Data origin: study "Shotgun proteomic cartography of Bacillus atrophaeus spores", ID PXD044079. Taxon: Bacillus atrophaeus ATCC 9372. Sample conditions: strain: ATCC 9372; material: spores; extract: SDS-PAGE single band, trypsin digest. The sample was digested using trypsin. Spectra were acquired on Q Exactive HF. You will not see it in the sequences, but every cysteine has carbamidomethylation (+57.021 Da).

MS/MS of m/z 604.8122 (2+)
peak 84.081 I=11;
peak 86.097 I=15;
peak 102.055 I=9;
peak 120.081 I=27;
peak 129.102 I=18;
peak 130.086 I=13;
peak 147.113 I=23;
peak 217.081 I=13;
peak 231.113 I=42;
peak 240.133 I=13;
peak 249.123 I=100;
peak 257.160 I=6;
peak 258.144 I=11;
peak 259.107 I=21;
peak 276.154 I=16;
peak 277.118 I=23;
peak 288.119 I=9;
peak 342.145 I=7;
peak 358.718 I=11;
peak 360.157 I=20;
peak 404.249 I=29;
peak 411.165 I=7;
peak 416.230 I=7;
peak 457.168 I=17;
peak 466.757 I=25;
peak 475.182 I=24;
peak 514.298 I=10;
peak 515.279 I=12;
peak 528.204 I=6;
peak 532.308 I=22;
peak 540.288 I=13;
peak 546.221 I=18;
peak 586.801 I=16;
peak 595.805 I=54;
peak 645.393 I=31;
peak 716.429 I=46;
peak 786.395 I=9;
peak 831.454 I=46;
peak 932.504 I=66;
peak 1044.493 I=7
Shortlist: {"EFTDALQKEK": "99%"}
PTMs: none | Chemical formula: C53H85N13O19 | Theoretical neutral mass: 1207.6085 Da | Precursor error: +1.1 ppm | Matched intensity: 87% | Bond coverage: 9 of 9 | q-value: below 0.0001 | Species: Bacillus atrophaeus | Observed mass: 1207.610 Da
Annotated peaks:
y1+: 147.113
y2+: 276.154
y3+: 404.249
y4+: 532.308
y5+: 645.393
y6+: 716.429
y6++: 358.718
y7+: 831.454
y7++: 416.230
y8+: 932.504
y8++: 466.757
y9++: 540.288
b2+: 277.118
y1-H2O+: 129.102
y1-NH3+: 130.086
y2-H2O+: 258.144
y4-H2O+: 514.298
y4-NH3+: 515.279
b2-H2O+: 259.107
b3-H2O+: 360.157
b4-H2O+: 475.182
b5-H2O+: 546.221
b9-H2O+: 1044.493
a1+: 102.055
a2+: 249.123
precursor-H2O++: 595.805
int TD: 217.081
int QK: 257.160
int TDA: 288.119
imm. K-NH3: 84.081
imm. L/I: 86.097
imm. F: 120.081